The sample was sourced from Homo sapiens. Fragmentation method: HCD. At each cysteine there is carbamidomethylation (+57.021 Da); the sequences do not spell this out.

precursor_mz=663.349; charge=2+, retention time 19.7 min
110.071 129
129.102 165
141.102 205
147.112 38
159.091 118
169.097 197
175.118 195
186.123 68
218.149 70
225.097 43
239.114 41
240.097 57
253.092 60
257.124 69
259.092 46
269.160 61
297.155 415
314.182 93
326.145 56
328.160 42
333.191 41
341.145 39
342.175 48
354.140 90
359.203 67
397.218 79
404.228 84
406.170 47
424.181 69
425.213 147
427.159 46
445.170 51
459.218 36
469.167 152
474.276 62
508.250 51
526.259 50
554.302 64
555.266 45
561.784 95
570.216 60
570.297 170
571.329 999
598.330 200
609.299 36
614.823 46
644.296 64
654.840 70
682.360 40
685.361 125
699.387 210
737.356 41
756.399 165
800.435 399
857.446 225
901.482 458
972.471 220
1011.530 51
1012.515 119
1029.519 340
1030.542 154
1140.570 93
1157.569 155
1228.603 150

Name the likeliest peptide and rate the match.
PAQQTTQPGGGKR (high, 99%)

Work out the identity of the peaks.
y6 at 571.329 | y9 at 901.482 | b3 at 297.155 | y8 at 800.435 | y7 at 699.387 | a2 at 141.102 | b2 at 169.097 | y1 at 175.118 | y11-18^2+ at 570.297 | b4 at 425.213 | y10-17 at 1012.515 | y11-17 at 1140.570 | a4 at 397.218 | prec-17^2+ at 654.840 | int(QQ) at 257.124 | int(GK) at 186.123 | y6-17 at 554.302 | y5 at 474.276 | a3 at 269.160 | y10-18 at 1011.530 | b5-18 at 508.250 | b5 at 526.259 | y12^2+ at 614.823 | int(AQQ) at 328.160 | b7-18 at 737.356 | y7-17 at 682.360 | b6-18 at 609.299 | int(QQTT) at 459.218

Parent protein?
THUMP domain-containing protein 1 (THUMPD1, Q9NXG2), residues 4 to 16.

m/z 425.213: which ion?
The ion b4 accounts for m/z 425.213: the first 4 residues (PAQQ), charge 1+.

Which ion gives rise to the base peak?
m/z 571.329 corresponds to y6, i.e. the last 6 residues (PGGGKR), charge 1+.